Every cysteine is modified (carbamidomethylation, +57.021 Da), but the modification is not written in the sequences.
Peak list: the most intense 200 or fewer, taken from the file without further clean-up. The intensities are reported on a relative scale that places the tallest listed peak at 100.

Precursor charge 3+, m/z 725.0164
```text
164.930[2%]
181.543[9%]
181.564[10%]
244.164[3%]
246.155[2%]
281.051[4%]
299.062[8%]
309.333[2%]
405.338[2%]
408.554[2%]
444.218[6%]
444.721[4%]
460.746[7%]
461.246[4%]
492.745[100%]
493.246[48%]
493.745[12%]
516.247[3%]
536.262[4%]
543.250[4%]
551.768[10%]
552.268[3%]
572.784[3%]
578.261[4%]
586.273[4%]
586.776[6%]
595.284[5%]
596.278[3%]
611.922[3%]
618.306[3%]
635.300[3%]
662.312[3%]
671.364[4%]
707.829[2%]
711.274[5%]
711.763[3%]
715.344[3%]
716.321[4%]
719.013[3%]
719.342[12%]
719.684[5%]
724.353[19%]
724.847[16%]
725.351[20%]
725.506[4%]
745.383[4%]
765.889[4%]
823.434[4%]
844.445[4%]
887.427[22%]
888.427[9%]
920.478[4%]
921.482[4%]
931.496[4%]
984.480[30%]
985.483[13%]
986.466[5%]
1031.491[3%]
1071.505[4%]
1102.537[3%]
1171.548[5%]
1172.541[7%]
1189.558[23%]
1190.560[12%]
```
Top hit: KNLFDNQGNASPPAGPSSM(ox)PK 90%
Molecular formula: C92H145N27O32S
Monoisotopic mass: 2172.0270 Da
Precursor error: +0.2 ppm
Explained intensity: 71%
Source protein: FYN-binding protein 1 (Fyb1, O35601)
Taxon: Mus musculus
Order not fixed by the main ion series: K1-N9, P13-A14, P16-M19, P20-K21
What each peak is: y2 at 244.164, y9++ at 444.218, y9++ isotope at 444.721, y10-CH4SO++ at 460.746, y10-CH4SO++ isotope at 461.246, y10++ at 492.745, y10++ isotope at 493.246, y10++ 2nd isotope at 493.745, b9++ at 516.247, y11++ at 536.262, b10-NH3++ at 543.250, b10++ at 551.768, b10++ isotope at 552.268, b11-H2O++ at 586.273, b11-NH3++ at 586.776, b11++ at 595.284, b12-NH3++ at 635.300, y6 at 662.312, b6-NH3 at 715.344, precursor-H2O+++ at 719.013, y7 at 719.342, y9-CH4SO at 823.434, y9 at 887.427, y9 isotope at 888.427, y10-CH4SO at 920.478, y10-CH4SO isotope at 921.482, y10 at 984.480, y10 isotope at 985.483, b9 at 1031.491, y11 at 1071.505, b10 at 1102.537, b11-H2O at 1171.548, b11-NH3 at 1172.541, b11 at 1189.558, b11 isotope at 1190.560

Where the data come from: Biological source: Mus musculus. Recorded for this sample: strain: immortalized bone-marrow-derived macrophages (iBMDM); material: cells; genotype: wild type; treatment: Pam3CSK4 priming then transfected Kdo2-lipid A (double stimulation); time: 6 h priming then 24 h transfection. Cleavage enzyme: trypsin. Fragmentation by HCD; spectra measured on LTQ Orbitrap Elite.